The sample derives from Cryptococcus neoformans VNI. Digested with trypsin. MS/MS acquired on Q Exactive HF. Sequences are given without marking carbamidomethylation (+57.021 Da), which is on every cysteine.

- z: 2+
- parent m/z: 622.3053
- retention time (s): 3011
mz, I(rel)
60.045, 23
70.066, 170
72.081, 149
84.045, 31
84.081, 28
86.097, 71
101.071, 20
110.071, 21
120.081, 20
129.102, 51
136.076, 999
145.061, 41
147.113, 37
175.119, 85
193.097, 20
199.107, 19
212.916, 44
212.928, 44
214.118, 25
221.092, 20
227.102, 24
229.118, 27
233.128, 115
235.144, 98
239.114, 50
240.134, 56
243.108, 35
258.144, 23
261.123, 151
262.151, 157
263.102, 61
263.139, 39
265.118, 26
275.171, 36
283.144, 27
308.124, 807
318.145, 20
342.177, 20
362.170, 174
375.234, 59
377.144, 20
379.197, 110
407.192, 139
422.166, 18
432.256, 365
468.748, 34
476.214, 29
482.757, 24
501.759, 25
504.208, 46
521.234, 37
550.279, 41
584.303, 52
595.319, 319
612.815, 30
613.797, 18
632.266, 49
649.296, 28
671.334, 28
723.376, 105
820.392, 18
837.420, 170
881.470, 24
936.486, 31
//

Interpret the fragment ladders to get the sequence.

With m/z 622.3053 and charge 2+, the precursor has a neutral mass of 1242.596 Da.

y ions, from the C-terminus, starting at water plus a proton (19.018):
y1 175.119: +156.101 = R
y2 262.151: +87.032 = S
y3 375.234: +113.083 = L/I
y4 432.256: +57.022 = G
y5 595.319: +163.063 = Y
y6 723.376: +128.057 = Q
y7 837.420: +114.044 = N
y8 936.486: +99.066 = V
What is left from the last y ion to MH+: 307.12 = possibly C(+57.02) + F (order not shown)

In the b series, reading runs from the N-terminus and begins at a proton (1.007):
b2 145.061: +144.054 = possibly G + S (order not shown)
b3 308.124: +163.063 = Y
b4 407.192: +99.068 = V
b5 521.234: +114.042 = N
b6 649.296: +128.062 = Q

That gives <gap 144.054>YVNQYGLSR; these steps do not settle the rest. I and L are not distinguished.

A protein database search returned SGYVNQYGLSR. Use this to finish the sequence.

SG weighs 144.053, for the gap of 144.054.
Its calculated mass is 1242.599 Da, and the precursor gives 1242.596.

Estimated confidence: secure, 99%
Interpreted peaks: 175.12 y1, 262.15 y2, 375.23 y3, 432.26 y4, 595.32 y5, 723.38 y6, 837.42 y7, 936.49 y8, 468.75 y8++, 550.28 y9++, 145.06 b2, 308.12 b3, 407.19 b4, 521.23 b5, 649.30 b6, 820.39 y7-NH3, 504.21 b5-NH3, 632.27 b6-NH3, 60.05 a1, 379.20 a4, 613.80 precursor-NH3++, 193.10 int(GY-CO), 214.12 int(VN), 221.09 int(GY), 235.14 int(YV-CO), 240.13 int(GLS-H2O), 243.11 int(NQ), 258.14 int(GLS), 263.14 int(YV), 342.18 int(VNQ), 72.08 immonium V, 84.05 immonium Q-NH3, 86.10 immonium L/I, 101.07 immonium Q, 136.08 immonium Y